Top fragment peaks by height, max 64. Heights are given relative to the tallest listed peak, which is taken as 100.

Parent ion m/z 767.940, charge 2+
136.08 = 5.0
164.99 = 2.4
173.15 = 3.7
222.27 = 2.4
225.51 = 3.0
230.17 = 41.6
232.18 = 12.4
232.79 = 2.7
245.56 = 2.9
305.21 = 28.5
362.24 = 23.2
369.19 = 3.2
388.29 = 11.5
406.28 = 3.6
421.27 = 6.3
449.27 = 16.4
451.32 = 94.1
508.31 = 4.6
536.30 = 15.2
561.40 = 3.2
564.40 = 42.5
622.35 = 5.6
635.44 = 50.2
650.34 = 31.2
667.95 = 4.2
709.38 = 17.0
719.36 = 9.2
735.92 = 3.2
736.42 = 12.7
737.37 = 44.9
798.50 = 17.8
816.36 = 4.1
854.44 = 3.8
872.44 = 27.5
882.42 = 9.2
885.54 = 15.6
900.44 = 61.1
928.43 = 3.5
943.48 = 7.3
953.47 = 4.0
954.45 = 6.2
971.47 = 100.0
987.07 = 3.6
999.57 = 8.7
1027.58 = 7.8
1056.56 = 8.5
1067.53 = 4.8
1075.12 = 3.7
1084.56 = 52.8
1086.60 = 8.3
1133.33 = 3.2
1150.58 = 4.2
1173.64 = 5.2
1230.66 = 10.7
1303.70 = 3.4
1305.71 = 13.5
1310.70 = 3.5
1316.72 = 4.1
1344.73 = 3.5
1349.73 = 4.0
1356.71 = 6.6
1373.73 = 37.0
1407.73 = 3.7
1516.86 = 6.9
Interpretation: [TMTpro]-GSSNSYAIK[TMTpro], almost certain, 99%
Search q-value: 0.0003
Source protein: Small ribosomal subunit protein uS7 (Rps5, P97461)
Observed mass: 1533.865 Da
Stretches of unproven order: none
Ion assignments:
136.08	Y immonium
305.21	cleaved tag
362.24	b1
421.27	a2
449.27	b2
451.32	y1
508.31	a3
536.30	b3
564.40	y2
622.35	a4
635.44	y3
650.34	b4
709.38	a5
719.36	b5-H2O
737.37	b5
798.50	y4
872.44	a6
882.42	b6-H2O
885.54	y5
900.44	b6
943.48	a7
953.47	b7-H2O
954.45	b7-NH3
971.47	b7
999.57	y6
1056.56	a8
1067.53	b8-NH3
1084.56	b8
1086.60	y7
1173.64	y8

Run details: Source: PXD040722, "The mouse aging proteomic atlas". Species of origin: Mus musculus. Sample conditions: strain: C57BL/6J; genotype: wild type; mixed in run: ages 6, 15, 24 and 30 months. Digestion protease: trypsin. The instrument used was Orbitrap Fusion Lumos.